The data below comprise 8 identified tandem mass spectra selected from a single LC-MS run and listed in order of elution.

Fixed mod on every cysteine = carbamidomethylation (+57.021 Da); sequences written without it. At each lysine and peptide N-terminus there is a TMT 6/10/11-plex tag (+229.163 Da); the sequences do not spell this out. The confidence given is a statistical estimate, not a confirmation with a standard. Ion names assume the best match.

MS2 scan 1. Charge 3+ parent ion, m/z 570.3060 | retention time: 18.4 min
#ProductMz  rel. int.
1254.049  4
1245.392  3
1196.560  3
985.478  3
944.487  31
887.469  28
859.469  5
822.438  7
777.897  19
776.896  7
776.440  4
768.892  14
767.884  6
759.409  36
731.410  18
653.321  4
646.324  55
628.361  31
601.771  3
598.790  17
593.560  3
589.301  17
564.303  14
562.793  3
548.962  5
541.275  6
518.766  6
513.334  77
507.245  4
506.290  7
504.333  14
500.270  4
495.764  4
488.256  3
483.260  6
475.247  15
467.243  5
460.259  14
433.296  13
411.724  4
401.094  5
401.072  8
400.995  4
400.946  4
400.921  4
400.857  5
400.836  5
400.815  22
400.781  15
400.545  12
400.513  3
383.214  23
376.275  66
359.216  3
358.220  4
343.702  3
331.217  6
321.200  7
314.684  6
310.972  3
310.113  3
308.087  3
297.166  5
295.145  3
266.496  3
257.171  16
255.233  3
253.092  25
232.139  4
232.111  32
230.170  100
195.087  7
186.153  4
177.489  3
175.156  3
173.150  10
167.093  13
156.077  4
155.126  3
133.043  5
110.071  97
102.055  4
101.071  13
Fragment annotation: 376.275: y(1) | 513.334: y(2) | 257.171: y(2)(2+) | 628.361: y(3) | 314.684: y(3)(2+) | 383.214: y(4)(2+) | 822.438: y(5) | 411.724: y(5)(2+) | 331.217: b(1) | 460.259: b(2) | 589.301: b(3) | 646.324: b(4) | 759.409: b(5) | 887.469: b(6) | 944.487: b(7) | 541.275: b(8)(2+) | 598.790: b(9)(2+) | 467.243: y(6)-17(2+) | 731.410: a(5) | 859.469: a(6) | 564.303: prec-18(3+) | 167.093: int(GH-28) | 195.087: int(GH) | 253.092: int(HD) | 310.113: int(GHD) | 101.071: imm(Q) | 102.055: imm(E) | 110.071: imm(H) | 230.170: whole tag
Matches:
- TEEGLQGHDHK | 0.99
Elemental formula: C67[13C]8H119N19[15N]2O24
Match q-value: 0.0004
Residues the ladder does not order: none

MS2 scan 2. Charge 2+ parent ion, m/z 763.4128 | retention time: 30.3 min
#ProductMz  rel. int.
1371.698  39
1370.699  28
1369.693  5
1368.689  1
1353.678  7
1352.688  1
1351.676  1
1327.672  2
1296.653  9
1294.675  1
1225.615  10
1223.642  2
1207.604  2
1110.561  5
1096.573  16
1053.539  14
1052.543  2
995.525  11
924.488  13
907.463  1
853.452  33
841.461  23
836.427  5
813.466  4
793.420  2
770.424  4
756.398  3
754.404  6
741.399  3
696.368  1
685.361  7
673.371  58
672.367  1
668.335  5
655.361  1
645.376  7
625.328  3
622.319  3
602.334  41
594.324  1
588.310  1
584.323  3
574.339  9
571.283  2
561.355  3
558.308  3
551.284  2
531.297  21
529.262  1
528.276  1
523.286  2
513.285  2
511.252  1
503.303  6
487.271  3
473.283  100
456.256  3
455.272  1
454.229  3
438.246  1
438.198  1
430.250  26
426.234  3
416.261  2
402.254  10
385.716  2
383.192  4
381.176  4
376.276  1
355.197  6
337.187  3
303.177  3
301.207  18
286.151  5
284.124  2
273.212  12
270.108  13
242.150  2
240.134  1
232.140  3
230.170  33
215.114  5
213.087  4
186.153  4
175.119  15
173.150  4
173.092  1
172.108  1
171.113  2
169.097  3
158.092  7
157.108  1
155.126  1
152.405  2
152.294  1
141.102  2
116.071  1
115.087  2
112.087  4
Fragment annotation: 175.119: y(1) | 232.140: y(2) | 303.177: y(3) | 416.261: y(4) | 473.283: y(5) | 588.310: y(6) | 685.361: y(7) | 756.398: y(8) | 853.452: y(9) | 924.488: y(10) | 995.525: y(11) | 1096.573: y(12) | 1225.615: y(13) | 301.207: b(1) | 430.250: b(2) | 531.297: b(3) | 602.334: b(4) | 673.371: b(5) | 770.424: b(6) | 841.461: b(7) | 1053.539: b(9) | 1110.561: b(10) | 1223.642: b(11) | 1294.675: b(12) | 157.108: y(1)-18 | 158.092: y(1)-17 | 215.114: y(2)-17 | 286.151: y(3)-17 | 456.256: y(5)-17 | 571.283: y(6)-17 | 668.335: y(7)-17 | 836.427: y(9)-17 | 907.463: y(10)-17 | 1207.604: y(13)-18 | 513.285: b(3)-18 | 584.323: b(4)-18 | 655.361: b(5)-18 | 273.212: a(1) | 402.254: a(2) | 503.303: a(3) | 574.339: a(4) | 645.376: a(5) | 813.466: a(7) | 754.404: prec-18(2+) | 141.102: int(AP-28) | 169.097: int(AP) | 171.113: int(GL) | 173.092: int(TA) | 213.087: int(PD) | 240.134: int(AAP) | 242.150: int(GLA) | 270.108: int(PDG) | 284.124: int(APD) | 337.187: int(APAP) | 381.176: int(PAPD) | 383.192: int(PDGL) | 438.198: int(PAPDG) | 454.229: int(PDGLA) | 511.252: int(PDGLAG) | 551.284: int(PAPDGL) | 112.087: imm(R-17) | 230.170: whole tag
Matches:
- AETAAPAPDGLAGR | 0.99
Elemental formula: C62[13C]4H109N18[15N]O22
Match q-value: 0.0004
Residues the ladder does not order: none

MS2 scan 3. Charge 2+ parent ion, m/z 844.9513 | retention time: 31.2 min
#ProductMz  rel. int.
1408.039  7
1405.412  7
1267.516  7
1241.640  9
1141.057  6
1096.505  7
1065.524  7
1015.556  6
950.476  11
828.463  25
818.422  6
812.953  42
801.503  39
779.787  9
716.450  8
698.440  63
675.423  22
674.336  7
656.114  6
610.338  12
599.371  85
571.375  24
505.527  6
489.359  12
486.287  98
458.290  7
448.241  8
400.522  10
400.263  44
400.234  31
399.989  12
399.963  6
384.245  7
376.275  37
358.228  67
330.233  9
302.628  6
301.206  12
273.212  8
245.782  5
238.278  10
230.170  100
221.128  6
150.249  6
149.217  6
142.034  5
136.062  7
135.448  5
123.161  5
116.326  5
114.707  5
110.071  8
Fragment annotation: 376.275: y(1) | 489.359: y(2) | 675.423: y(4) | 1015.556: y(7) | 301.206: b(1) | 448.241: b(2) | 674.336: b(4) | 384.245: b(2)-64 | 610.338: b(4)-64 | 950.476: b(7)-64 | 273.212: a(1) | 812.953: prec-64(2+) | 230.170: whole tag
Matches:
- AM(+15.99)PEPQDGELK | 0.90
Elemental formula: C67[13C]8H123N15[15N]2O24S
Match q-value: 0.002
Residues the ladder does not order: P3-E4, P5-D7, G8-E9

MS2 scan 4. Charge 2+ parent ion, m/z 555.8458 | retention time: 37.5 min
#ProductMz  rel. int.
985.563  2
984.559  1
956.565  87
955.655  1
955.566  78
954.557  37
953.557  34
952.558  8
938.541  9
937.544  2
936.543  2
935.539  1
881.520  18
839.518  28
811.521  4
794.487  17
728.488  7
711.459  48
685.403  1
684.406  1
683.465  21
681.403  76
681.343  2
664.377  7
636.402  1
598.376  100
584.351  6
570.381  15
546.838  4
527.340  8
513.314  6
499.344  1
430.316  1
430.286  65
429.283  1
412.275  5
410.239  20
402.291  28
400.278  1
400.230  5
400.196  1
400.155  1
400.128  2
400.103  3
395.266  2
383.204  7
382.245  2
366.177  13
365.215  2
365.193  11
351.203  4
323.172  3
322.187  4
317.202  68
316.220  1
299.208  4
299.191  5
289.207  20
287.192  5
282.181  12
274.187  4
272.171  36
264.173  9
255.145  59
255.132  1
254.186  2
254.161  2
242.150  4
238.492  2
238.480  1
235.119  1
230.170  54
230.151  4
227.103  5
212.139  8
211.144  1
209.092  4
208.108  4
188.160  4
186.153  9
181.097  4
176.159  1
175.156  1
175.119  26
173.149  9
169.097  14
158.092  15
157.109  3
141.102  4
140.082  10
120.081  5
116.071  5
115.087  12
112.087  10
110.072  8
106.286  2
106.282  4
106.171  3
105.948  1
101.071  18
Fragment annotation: 175.119: y(1) | 272.171: y(2) | 400.230: y(3) | 513.314: y(4) | 584.351: y(5) | 681.403: y(6) | 794.487: y(7) | 317.202: b(1) | 430.286: b(2) | 527.340: b(3) | 598.376: b(4) | 711.459: b(5) | 839.518: b(6) | 157.109: y(1)-18 | 158.092: y(1)-17 | 254.161: y(2)-18 | 255.145: y(2)-17 | 383.204: y(3)-17 | 664.377: y(6)-17 | 412.275: b(2)-18 | 289.207: a(1) | 402.291: a(2) | 499.344: a(3) | 570.381: a(4) | 683.465: a(5) | 811.521: a(6) | 546.838: prec-18(2+) | 141.102: int(PA-28) | 169.097: int(PA) | 211.144: int(LP) | 242.150: int(IQ) | 282.181: int(LPA) | 395.266: int(LPAI) | 410.239: int(PAIQ) | 101.071: imm(Q) | 112.087: imm(R-17) | 230.170: whole tag
Matches:
- SLPAIQPR | 0.99
Elemental formula: C47[13C]4H88N13[15N]O13
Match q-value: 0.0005
Residues the ladder does not order: none

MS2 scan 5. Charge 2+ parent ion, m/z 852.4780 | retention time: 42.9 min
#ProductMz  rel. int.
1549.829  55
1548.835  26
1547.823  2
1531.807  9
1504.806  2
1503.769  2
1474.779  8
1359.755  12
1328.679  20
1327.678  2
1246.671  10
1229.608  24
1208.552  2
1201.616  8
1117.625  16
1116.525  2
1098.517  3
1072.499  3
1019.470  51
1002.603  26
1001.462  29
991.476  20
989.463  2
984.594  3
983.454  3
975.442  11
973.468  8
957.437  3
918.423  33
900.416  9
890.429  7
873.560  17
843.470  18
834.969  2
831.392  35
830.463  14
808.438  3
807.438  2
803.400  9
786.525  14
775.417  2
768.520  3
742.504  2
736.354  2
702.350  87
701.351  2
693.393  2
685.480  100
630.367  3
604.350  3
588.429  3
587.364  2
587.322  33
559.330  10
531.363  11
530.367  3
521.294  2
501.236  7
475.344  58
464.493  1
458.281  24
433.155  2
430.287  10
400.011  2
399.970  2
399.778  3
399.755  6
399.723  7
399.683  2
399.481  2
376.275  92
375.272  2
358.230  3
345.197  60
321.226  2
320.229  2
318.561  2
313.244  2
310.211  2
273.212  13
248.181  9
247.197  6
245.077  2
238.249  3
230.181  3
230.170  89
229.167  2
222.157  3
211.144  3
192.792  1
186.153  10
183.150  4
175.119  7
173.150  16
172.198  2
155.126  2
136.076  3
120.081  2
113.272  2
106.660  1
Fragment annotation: 376.275: y(1) | 475.344: y(2) | 588.429: y(3) | 685.480: y(4) | 786.525: y(5) | 873.560: y(6) | 1002.603: y(7) | 1117.625: y(8) | 1246.671: y(9) | 1359.755: y(10) | 345.197: b(1) | 458.281: b(2) | 587.322: b(3) | 702.350: b(4) | 831.392: b(5) | 918.423: b(6) | 1019.470: b(7) | 1116.525: b(8) | 1229.608: b(9) | 1328.679: b(10) | 768.520: y(5)-18 | 984.594: y(7)-18 | 900.416: b(6)-18 | 1001.462: b(7)-18 | 1098.517: b(8)-18 | 430.287: a(2) | 559.330: a(3) | 803.400: a(5) | 890.429: a(6) | 991.476: a(7) | 1201.616: a(9) | 843.470: prec-18(2+) | 183.150: int(PI-28) | 211.144: int(PI) | 245.077: int(ED) | 310.211: int(PIV) | 433.155: int(DEST) | 230.170: whole tag
Matches:
- DLEDESTPIVK | 0.99
Elemental formula: C69[13C]8H128N14[15N]2O26
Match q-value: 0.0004
Residues the ladder does not order: none

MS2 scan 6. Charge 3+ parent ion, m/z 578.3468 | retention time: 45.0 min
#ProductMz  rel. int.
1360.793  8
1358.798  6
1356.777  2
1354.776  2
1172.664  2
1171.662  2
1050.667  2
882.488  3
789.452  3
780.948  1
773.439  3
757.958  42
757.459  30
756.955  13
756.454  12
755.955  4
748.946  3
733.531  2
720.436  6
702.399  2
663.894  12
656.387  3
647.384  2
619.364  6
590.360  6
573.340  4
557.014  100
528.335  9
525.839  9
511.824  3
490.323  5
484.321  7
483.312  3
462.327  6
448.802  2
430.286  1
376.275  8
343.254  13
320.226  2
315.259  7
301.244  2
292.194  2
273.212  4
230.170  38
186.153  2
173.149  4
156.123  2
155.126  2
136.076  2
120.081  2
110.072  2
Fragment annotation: 376.275: y(1) | 733.531: y(2) | 448.802: y(3)(2+) | 484.321: y(4)(2+) | 343.254: b(1) | 490.323: b(2) | 619.364: b(3) | 1050.667: y(5)-64 | 702.399: b(4)-64 | 773.439: b(5)-64 | 315.259: a(1) | 462.327: a(2) | 557.014: prec-64(3+) | 120.081: imm(F) | 136.076: imm(Y) | 230.170: whole tag
Matches:
- LFEM(+15.99)AYKK | 0.90
Elemental formula: C73[13C]12H136N13[15N]3O19S
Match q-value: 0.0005
Residues the ladder does not order: none

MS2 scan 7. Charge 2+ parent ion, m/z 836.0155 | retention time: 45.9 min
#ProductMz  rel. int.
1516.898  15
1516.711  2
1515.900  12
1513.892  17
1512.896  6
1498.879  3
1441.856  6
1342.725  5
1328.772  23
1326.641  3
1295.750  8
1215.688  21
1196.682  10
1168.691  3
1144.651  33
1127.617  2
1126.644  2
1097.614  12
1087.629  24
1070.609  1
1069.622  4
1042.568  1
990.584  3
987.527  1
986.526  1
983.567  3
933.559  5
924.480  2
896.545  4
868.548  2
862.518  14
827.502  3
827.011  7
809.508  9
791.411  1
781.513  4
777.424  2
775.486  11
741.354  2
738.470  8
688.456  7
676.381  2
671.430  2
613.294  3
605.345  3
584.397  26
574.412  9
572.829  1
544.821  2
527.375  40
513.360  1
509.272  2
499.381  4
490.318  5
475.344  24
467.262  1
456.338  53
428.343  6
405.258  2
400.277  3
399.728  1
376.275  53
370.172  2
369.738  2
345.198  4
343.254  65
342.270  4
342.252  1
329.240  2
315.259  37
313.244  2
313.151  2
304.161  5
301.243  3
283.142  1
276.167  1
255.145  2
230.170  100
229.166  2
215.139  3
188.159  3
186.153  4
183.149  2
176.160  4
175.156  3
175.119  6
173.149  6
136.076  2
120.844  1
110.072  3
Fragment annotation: 376.275: y(1) | 475.344: y(2) | 574.412: y(3) | 688.456: y(4) | 775.486: y(5) | 862.518: y(6) | 933.559: y(7) | 990.584: y(8) | 1087.629: y(9) | 1144.651: y(10) | 572.829: y(10)(2+) | 1215.688: y(11) | 1328.772: y(12) | 343.254: b(1) | 456.338: b(2) | 527.375: b(3) | 584.397: b(4) | 738.470: b(6) | 809.508: b(7) | 896.545: b(8) | 983.567: b(9) | 1097.614: b(10) | 1196.682: b(11) | 1295.750: b(12) | 671.430: y(4)-17 | 1069.622: y(9)-18 | 1070.609: y(9)-17 | 1126.644: y(10)-18 | 1127.617: y(10)-17 | 315.259: a(1) | 428.343: a(2) | 499.381: a(3) | 781.513: a(7) | 868.548: a(8) | 1168.691: a(11) | 827.011: prec-18(2+) | 827.502: prec-17(2+) | 283.142: int(AGPG) | 313.151: int(PGAS) | 230.170: whole tag
Matches:
- ILAGPGASSNVVK | 0.99
Elemental formula: C69[13C]8H133N17[15N]2O21
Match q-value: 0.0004
Residues the ladder does not order: none

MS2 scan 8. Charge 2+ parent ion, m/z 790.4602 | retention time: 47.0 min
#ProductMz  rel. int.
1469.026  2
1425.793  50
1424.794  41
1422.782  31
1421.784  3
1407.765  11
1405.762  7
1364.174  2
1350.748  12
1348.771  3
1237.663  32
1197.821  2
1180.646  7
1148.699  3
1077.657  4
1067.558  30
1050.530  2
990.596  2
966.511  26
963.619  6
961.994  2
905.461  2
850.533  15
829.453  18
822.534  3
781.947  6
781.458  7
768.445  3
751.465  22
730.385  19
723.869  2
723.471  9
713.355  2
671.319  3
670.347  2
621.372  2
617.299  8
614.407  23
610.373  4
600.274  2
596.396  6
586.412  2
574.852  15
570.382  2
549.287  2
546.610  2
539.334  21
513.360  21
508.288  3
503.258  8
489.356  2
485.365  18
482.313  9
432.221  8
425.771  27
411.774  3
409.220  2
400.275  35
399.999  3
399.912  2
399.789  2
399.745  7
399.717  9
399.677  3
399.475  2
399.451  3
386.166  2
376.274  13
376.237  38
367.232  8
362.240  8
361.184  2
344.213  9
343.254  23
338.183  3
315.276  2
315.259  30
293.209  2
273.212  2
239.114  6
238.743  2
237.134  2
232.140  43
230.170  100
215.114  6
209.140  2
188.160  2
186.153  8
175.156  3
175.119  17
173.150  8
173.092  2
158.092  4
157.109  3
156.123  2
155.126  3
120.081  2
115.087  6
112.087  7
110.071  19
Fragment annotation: 175.119: y(1) | 232.140: y(2) | 361.184: y(3) | 432.221: y(4) | 503.258: y(5) | 617.299: y(6) | 730.385: y(7) | 829.453: y(8) | 966.511: y(9) | 1067.558: y(10) | 1180.646: y(11) | 1237.663: y(12) | 343.254: b(1) | 400.275: b(2) | 513.360: b(3) | 614.407: b(4) | 751.465: b(5) | 850.533: b(6) | 425.771: b(6)(2+) | 963.619: b(7) | 482.313: b(7)(2+) | 1077.657: b(8) | 539.334: b(8)(2+) | 1148.699: b(9) | 574.852: b(9)(2+) | 610.373: b(10)(2+) | 1348.771: b(11) | 157.109: y(1)-18 | 158.092: y(1)-17 | 215.114: y(2)-17 | 600.274: y(6)-17 | 713.355: y(7)-17 | 1050.530: y(10)-17 | 596.396: b(4)-18 | 315.259: a(1) | 485.365: a(3) | 586.412: a(4) | 723.471: a(5) | 781.458: prec-18(2+) | 781.947: prec-17(2+) | 209.140: int(HV-28) | 237.134: int(HV) | 239.114: int(TH) | 338.183: int(THV) | 386.166: int(NAAE) | 409.220: int(GITH) | 110.071: imm(H) | 112.087: imm(R-17) | 230.170: whole tag
Matches:
- LGITHVLNAAEGR | 0.99
Elemental formula: C66[13C]4H119N20[15N]O20
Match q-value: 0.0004
Residues the ladder does not order: none

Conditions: Sample from Rattus norvegicus. The digestion used trypsin. The fragmentation method was HCD, and the measurements were made on Q Exactive.